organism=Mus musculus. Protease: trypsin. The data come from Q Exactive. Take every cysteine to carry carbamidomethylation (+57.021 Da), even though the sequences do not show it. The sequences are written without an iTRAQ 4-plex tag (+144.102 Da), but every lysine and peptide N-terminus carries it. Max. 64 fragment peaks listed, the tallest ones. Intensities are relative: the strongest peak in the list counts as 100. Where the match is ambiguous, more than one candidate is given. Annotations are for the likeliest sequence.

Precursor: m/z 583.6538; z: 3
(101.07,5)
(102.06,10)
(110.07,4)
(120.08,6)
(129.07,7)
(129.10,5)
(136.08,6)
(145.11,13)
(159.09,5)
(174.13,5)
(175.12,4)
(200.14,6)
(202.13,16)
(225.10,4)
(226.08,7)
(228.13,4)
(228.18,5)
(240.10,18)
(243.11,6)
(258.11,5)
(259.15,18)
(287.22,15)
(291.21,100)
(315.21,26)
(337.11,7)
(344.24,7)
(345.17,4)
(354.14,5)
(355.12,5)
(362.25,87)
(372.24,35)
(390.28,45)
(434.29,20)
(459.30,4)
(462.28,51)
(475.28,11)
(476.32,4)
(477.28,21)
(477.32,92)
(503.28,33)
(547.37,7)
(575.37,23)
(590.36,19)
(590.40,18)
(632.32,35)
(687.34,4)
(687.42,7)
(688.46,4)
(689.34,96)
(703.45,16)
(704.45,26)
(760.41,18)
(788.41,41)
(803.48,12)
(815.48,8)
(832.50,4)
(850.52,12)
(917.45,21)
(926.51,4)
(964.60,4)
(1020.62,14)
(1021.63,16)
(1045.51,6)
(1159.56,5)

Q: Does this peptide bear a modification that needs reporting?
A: No reportable modification.

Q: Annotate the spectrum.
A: 291.21: y1; 390.28: y2; 477.32: y3; 590.40: y4; 704.45: y5; 832.50: y6; 259.15: b1; 372.24: b2; 503.28: b3; 632.32: b4; 689.34: b5; 788.41: b6; 917.45: b7; 1045.51: b8; 1159.56: b9; 459.30: y3-H2O; 687.42: y5-NH3; 815.48: y6-NH3; 344.24: a2; 475.28: a3; 760.41: a6; 200.14: NL-CO internal; 228.13: NL internal; 240.10: EQ-H2O internal; 243.11: QN internal; 258.11: EQ internal; 101.07: imm. Q; 102.06: imm. E; 145.11: whole tag

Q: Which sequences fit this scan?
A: NLMEGVEQNLSVK
Chance of being right: 99%
Other contenders: none close

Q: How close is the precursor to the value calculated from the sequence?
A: Expected m/z 583.6533; deviation +0.8 ppm.

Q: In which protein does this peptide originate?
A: Ran-binding protein 17 (Ranbp17, Q99NF8), residues 1041 to 1053.

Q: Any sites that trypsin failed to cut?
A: Missed cleavages: none.